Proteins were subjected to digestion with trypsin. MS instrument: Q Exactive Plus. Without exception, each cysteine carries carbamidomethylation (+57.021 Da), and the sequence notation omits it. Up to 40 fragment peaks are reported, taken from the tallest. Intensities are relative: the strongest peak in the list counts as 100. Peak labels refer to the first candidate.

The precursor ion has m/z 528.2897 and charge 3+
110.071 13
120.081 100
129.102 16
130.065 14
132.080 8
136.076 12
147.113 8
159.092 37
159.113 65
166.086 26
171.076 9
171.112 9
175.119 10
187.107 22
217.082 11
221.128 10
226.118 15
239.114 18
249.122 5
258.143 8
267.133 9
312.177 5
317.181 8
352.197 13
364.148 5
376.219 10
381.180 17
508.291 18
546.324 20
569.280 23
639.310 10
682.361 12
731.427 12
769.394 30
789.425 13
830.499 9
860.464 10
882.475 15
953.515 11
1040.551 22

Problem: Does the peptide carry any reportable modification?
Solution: No, none to report.

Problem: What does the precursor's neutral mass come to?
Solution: Taking the proton mass 1.00728 off the m/z and then multiplying by 3 gives 1581.847 Da.

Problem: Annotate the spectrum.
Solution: [(175.119, "y1"), (312.177, "y2"), (569.280, "y5"), (682.361, "y6"), (769.394, "y7"), (882.475, "y8"), (953.515, "y9"), (1040.551, "y10"), (187.107, "b2"), (258.143, "b3"), (159.113, "a2"), (110.071, "immonium H")]

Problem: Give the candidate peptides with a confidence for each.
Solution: SVATALSALSLGAEHR [0.99]

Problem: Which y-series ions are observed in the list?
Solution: y1, y2, y5, y6, y7, y8, y9 and y10.

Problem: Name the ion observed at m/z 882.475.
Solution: The signal at m/z 882.475 is annotated y8: the last 8 residues (LSLGAEHR), charge 1+.